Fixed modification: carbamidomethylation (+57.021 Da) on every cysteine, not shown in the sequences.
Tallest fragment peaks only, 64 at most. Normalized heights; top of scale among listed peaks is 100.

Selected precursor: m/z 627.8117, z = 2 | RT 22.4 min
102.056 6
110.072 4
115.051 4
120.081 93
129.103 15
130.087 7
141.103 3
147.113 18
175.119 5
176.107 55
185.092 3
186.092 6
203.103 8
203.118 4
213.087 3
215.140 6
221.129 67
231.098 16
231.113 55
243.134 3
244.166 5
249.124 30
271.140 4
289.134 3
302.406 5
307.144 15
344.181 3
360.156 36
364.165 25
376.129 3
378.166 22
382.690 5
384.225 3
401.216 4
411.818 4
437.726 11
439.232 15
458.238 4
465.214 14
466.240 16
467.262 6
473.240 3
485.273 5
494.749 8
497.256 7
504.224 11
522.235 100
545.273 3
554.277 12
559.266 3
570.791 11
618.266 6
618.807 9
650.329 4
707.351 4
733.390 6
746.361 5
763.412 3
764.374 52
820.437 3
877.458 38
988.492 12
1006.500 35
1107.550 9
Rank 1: FTELK[GG]GTGCK
Reliability: confident
Mods: a diglycine remnant of ubiquitin on K5 | Calculated monoisotopic mass: 1253.6074 Da | Share of listed intensity explained: 82% | Bonds covered: 9 of 9 | Protein: Selenide, water dikinase 1 (SEPHS1, P49903) | Residues: 23-32 | Protein's organism: Homo sapiens | Stretches of unproven order: none
Ions assigned: {"102.06": "immonium E", "120.08": "immonium F", "129.10": "y1-H2O", "130.09": "y1-NH3", "147.11": "y1", "203.10": "int TE-CO", "213.09": "int TE-H2O", "215.14": "int EL-CO", "221.13": "a2", "231.10": "int TE", "231.11": "b2-H2O", "243.13": "int EL", "249.12": "b2", "289.13": "y2-H2O", "307.14": "y2", "344.18": "int TEL", "360.16": "b3-H2O", "364.17": "y3", "376.13": "int GTGC", "378.17": "b3", "382.69": "y6++", "401.22": "int K[GG]GT", "439.23": "y7++", "458.24": "int K[GG]GTG", "465.21": "y4", "467.26": "int ELK[GG]-H2O", "473.24": "b4-H2O", "485.27": "int ELK[GG]", "494.75": "y8-H2O++", "504.22": "y5-H2O", "522.24": "y5", "545.27": "y9-H2O++", "554.28": "y9++", "618.81": "p-H2O++", "733.39": "b5", "746.36": "y6-H2O", "764.37": "y6", "877.46": "y7", "988.49": "y8-H2O", "1006.50": "y8", "1107.55": "y9"}

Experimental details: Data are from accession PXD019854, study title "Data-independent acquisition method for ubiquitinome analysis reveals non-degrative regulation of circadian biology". This sample is of Homo sapiens origin. The sample: strain: U2OS; material: cells; treatment: MG132 (proteasome inhibitor); dose: 10 µM; time: 4 h; medium: DMEM with 10% fetal bovine serum; extract: diGly (K-ε-GG) antibody enrichment; fraction: pool P1. Cleavage enzyme: trypsin. Acquisition details: instrument Q Exactive, fragmentation HCD.